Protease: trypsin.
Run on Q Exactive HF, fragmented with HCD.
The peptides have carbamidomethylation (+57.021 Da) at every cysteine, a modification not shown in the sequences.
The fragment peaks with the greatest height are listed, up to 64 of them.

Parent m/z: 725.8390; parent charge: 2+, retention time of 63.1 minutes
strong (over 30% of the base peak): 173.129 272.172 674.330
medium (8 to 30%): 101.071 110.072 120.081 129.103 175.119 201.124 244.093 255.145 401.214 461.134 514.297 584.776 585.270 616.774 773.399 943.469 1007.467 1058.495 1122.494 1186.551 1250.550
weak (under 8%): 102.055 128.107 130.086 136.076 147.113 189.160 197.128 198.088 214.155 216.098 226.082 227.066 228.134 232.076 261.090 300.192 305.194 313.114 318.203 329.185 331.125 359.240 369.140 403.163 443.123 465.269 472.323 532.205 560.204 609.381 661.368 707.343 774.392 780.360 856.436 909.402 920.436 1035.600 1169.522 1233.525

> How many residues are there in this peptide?
12 residues long.

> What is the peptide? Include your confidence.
{"TVQDSM[Oxidation]VCLEPR": "99%"}

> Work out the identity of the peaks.
a_2 at 173.129, y_2 at 272.172, y_5 at 674.330, Imm-Q at 101.071, b_2 at 201.124, y_9-CH4SO at 1058.495, y_10-H2O^2 at 616.774, y_6 at 773.399, y_10-CH4SO at 1186.551, y_8-CH4SO at 943.469, internal-QD at 244.093, y_9 at 1122.494, y_1 at 175.119, y_8 at 1007.467, y_10 at 1250.550, y_3 at 401.214, y_4 at 514.297, y_2-NH3 at 255.145, y_7-CH4SO at 856.436, y_7 at 920.436, b_3 at 329.185, internal-VQ at 228.134, y_10-NH3 at 1233.525, internal-QDS-H2O at 313.114, internal-QDS at 331.125, internal-QD-CO at 216.098, internal-CLE at 403.163, Imm-E at 102.055

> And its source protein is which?
Kynureninase (kynu-1, Q18026, Caenorhabditis elegans), residues 195 to 206.

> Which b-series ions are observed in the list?
b2 and b3.

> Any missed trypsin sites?
None were missed.